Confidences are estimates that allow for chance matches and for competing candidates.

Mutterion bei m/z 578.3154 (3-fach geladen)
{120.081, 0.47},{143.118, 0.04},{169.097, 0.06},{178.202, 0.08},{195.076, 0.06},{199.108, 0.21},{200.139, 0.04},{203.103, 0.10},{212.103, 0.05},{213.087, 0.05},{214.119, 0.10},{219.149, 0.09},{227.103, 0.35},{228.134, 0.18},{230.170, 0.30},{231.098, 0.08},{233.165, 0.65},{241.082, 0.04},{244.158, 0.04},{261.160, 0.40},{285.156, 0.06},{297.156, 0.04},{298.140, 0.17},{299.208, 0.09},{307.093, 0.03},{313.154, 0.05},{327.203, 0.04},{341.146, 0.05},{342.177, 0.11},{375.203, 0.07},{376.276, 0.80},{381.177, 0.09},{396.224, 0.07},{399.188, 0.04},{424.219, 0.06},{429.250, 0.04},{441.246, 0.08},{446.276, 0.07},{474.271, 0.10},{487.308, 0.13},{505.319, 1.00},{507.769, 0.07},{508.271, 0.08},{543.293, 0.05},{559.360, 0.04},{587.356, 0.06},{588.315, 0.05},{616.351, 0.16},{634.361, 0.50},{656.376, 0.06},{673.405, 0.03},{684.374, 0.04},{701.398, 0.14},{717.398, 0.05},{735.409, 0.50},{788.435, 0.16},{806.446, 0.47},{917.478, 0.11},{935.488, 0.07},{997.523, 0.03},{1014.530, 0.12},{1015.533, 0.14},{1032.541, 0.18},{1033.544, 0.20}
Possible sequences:
1) IFVGGLNPEATEEK(tmt), 99%
Mods: a TMT 6/10/11-plex tag on K14
Elemental formula: C75[13C]4H126N17[15N]O25
Monoisotopic mass: 1731.9246 Da
Error: -0.1 ppm
Explained intensity: 88%
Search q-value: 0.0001
From protein: Heterogeneous nuclear ribonucleoprotein A/B (Hnrnpab, Q99020)
Location: 161-174
Neutral mass: 1731.924 Da
Residues whose order the peaks leave open: I1-F2, V3-G5
Annotated peaks:
376.276,y1
505.319,y2
634.361,y3
735.409,y4
806.446,y5
935.488,y6
1032.541,y7
261.160,b2
474.271,b5
587.356,b6
701.398,b7
487.308,y2-H2O
244.158,y2-H2O^2
616.351,y3-H2O
717.398,y4-H2O
788.435,y5-H2O
917.478,y6-H2O
1014.530,y7-H2O
507.769,y7-H2O^2
684.374,b7-NH3
233.165,a2
446.276,a5
559.360,a6
673.405,a7
199.108,internal PE-CO
200.139,internal LN-CO
203.103,internal TE-CO
212.103,internal NP
213.087,internal TE-H2O
214.119,internal VGG
227.103,internal PE
228.134,internal LN
231.098,internal TE
285.156,internal GLN
298.140,internal PEA
327.203,internal VGGL
341.146,internal NPE
342.177,internal GGLN
399.188,internal PEAT
120.081,imm F
230.170,cleaved tag
508.271,y7-H2O^2 iso1
1015.533,y7-H2O iso1
1033.544,y7 iso1

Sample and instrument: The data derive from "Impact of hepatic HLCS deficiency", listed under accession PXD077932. The origin of the sample is Mus musculus. Recorded for this sample: run type: fraction series; material: liver; genotype: Hlcs floxed; time: 24 h fasted; tmt mix: eGFP-injected control and iCre-injected Hlcs liver knockout; fraction: 15. Digestion was done with trypsin. Tandem mass spectra were obtained on Orbitrap Fusion Lumos by means of HCD fragmentation.